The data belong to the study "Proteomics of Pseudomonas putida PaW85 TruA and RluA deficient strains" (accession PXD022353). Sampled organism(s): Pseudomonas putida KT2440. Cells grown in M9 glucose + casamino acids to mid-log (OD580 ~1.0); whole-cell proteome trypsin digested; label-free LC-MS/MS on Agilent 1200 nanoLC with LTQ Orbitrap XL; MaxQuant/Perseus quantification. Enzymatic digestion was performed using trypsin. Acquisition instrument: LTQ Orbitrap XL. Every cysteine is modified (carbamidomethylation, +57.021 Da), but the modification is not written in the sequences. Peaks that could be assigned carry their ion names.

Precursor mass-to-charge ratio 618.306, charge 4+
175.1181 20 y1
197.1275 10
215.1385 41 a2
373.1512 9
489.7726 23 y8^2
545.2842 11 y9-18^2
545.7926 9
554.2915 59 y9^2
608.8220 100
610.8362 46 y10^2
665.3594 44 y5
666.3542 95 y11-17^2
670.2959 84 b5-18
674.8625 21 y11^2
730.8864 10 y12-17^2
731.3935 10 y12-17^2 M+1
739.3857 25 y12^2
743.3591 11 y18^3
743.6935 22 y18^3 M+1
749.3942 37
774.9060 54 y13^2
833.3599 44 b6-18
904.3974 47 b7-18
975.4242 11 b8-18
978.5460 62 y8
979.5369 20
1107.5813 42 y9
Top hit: ELCREYAAEQIEGQKTEFIR - 0.90
Modifications: only the fixed ones; Molecular formula: C106H168N30O36S; Monoisotopic mass: 2469.1958 Da; Backbone bonds with an ion: 9 of 19; Protein: Isoleucine--tRNA ligase (ileS, Q88Q92); Protein's organism: Pseudomonas putida; Precursor neutral mass: 2469.195 Da